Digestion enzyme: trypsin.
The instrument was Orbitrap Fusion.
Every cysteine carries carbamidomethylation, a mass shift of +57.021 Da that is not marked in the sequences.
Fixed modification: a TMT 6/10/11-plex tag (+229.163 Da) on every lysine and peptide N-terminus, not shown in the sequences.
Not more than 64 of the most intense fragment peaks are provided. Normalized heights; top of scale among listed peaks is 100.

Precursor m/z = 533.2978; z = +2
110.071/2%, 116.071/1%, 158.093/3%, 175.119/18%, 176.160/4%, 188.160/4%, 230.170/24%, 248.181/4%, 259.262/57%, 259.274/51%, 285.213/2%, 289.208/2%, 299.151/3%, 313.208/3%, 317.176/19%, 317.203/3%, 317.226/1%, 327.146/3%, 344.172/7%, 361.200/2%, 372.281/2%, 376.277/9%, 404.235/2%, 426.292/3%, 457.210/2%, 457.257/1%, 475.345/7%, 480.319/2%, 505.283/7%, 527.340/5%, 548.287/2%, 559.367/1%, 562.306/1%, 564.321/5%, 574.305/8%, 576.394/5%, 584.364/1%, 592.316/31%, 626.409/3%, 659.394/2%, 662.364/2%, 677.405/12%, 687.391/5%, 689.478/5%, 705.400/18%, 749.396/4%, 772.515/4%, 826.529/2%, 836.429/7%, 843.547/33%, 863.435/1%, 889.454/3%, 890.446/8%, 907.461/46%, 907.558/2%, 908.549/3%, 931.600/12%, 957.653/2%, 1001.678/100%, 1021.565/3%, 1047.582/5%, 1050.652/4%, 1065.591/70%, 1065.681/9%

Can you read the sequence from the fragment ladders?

Precursor m/z 533.2978, charge 2+, neutral mass 1064.581 Da.

y ions in order from the C-terminus, measured from water plus a proton (19.018):
y1 175.119: +156.101 = R
y2 361.200: +186.081 = W
y? 662.364: +301.164 = unidentified residues
y? 749.396: +87.032 = S
What is left from the last y ion to MH+: 316.19 = S with the terminal +229.16

b ladder as read from the N-terminus, with a proton (1.007) as the base:
b1 317.203: +316.196 = S with the terminal +229.16
b2 404.235: +87.032 = S
b3 505.283: +101.048 = T
b4 592.316: +87.033 = S
b5 705.400: +113.084 = L/I
Subtract the last b ion from the whole peptide (MH+, less water): 342.18 = a mass that would fit R + W

Peptide: SSTSLWR | calculated mass: 1064.582 Da. These steps cannot tell L from I.

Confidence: 99%
Explained peaks: y1-NH3 (158.093) | y1 (175.119) | tag ion (230.170) | a1 (289.208) | b1 (317.203) | y2-NH3 (344.172) | y2 (361.200) | b2 (404.235) | y3-NH3 (457.257) | b3 (505.283) | a4 (564.321) | b4-H2O (574.305) | b4 (592.316) | y5 (662.364) | a5 (677.405) | b5-H2O (687.391) | b5 (705.400) | y6 (749.396) | p (1065.591)